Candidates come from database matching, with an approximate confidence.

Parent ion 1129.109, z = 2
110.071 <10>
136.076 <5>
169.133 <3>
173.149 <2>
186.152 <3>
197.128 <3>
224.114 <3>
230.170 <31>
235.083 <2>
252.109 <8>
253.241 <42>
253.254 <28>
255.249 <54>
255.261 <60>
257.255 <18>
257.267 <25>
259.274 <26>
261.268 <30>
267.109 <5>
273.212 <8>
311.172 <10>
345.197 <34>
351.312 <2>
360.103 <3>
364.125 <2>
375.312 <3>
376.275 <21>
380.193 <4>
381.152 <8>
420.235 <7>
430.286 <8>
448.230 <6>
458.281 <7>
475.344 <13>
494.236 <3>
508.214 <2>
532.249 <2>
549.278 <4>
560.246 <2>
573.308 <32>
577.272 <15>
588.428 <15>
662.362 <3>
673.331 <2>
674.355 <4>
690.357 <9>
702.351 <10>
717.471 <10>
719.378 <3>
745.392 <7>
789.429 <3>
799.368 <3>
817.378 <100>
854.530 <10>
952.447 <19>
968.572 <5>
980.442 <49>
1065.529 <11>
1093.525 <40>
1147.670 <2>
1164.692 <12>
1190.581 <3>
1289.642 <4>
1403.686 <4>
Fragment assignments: y1 +K[+229.1629] (376.28) | y2 +V (475.34) | y3 +L (588.43) | y4 +E (717.47) | y5 +H (854.53) | y6 +N (968.57) | y8 +PV (1164.69) | b1 +[+229.1629]-D (345.20) | b2 +I (458.28) | b3 +D (573.31) | b4 +E (702.35) | b5 +D (817.38) | b6 +Y (980.44) | b7 +L (1093.53) | b8 +P (1190.58) | b9 +V (1289.64) | b10 +N (1403.69) | y8-NH3 (1147.67) | b5-H2O (799.37) | a2 (430.29) | a4 (674.36) | a6 (952.45) | a7 (1065.53) | int. PV-CO (169.13) | int. PV (197.13) | int. NH-CO (224.11) | int. NH (252.11) | int. HE (267.11) | int. PVN (311.17) | int. DED (360.10) | int. HEL (380.19) | int. NHE (381.15) | int. PVNH (448.23) | int. NHEL (494.24) | int. PVNHE (577.27) | int. PVNHEL (690.36) | immonium H (110.07) | immonium Y (136.08) | tag ion (230.17)
Leading candidate: [+229.1629]-DIDEDYLPVNHELVK[+229.1629]
Confidence in the match: near certain
Alternatives: n/a
Molecular formula: C96[13C]8H163N21[15N]2O32 | Intensity explained: 61% | Bond coverage: 14 of 14 | Observed mass: 2256.203 Da | Residues whose order the peaks leave open: none

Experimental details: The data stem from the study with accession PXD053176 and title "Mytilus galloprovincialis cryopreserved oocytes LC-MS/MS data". Organism of origin: Mytilus galloprovincialis. Sample conditions: material: oocytes; multiplexed conditions: seawater control, DMSO 1.5 M, ethylene glycol 1.5 M, each cryoprotectant with flash freezing or monitored slow freezing; fraction: 3. Cleaved with trypsin. The mass spectrometer used for acquisition was LTQ Orbitrap Elite.